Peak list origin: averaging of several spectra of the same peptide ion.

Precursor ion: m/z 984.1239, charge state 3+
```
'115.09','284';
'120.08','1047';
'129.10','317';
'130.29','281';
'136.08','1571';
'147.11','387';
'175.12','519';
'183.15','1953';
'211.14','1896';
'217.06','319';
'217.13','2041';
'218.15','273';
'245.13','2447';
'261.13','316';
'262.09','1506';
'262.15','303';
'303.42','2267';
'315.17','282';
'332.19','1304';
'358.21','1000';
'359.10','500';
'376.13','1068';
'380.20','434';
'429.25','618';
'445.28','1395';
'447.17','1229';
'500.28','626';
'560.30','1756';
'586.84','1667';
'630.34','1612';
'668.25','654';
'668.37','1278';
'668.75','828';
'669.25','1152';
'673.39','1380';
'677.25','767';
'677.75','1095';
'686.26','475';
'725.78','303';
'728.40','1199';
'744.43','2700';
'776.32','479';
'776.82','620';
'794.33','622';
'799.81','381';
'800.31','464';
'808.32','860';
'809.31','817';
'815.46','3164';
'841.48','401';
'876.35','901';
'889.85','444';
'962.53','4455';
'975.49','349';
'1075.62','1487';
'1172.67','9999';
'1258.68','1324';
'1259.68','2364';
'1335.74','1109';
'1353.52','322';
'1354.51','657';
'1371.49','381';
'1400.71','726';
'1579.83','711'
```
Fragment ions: 147.11 (y_1 +K); 218.15 (y_2 +A); 332.19 (y_3 +N); 445.28 (y_4 +I); 560.30 (y_5 +D); 673.39 (y_6 +L); 744.43 (y_7 +A); 815.46 (y_8 +A); 962.53 (y_9 +F); 1075.62 (y_10 +L); 1172.67 (y_11 +P); 586.84 (y_11(2+)); 1335.74 (y_12 +Y); 668.37 (y_12(2+)); 262.09 (b_2 +M(ox)N); 376.13 (b_3 +N); 447.17 (b_4 +A); 686.26 (b_12(2+)); 808.32 (b_14(2+) +PF); 889.85 (b_15(2+) +Y); 129.10 (y_1-H2O); 315.17 (y_3-NH3); 359.10 (b_3-NH3); 677.25 (b_12-H2O(2+)); 725.78 (b_13-H2O(2+)); 799.81 (b_14-NH3(2+)); 183.15 (internal PL-CO); 211.14 (internal PL); 217.13 (internal PF-CO); 245.13 (internal PF); 261.13 (internal YP); 358.21 (internal PLF); 429.25 (internal PLFA); 500.28 (internal PLFAA); 120.08 (imm(F)); 136.08 (imm(Y)); 677.75 (b_12-H2O(2+) M+1); 800.31 (b_14-NH3(2+) M+1)
Top candidate: M(ox)NNAFM(ox)M(ox)HASTSPFYPLFAALDINAK
Confidence: 0.99
Modifications: oxidation on M1, oxidation on M6 and oxidation on M7
Molecular formula: C132H196N32O39S3
Calculated mass: 2949.3500 Da
Bonds covered: 16 of 25

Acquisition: The sample is from Escherichia coli. The data were collected using HCD fragmentation.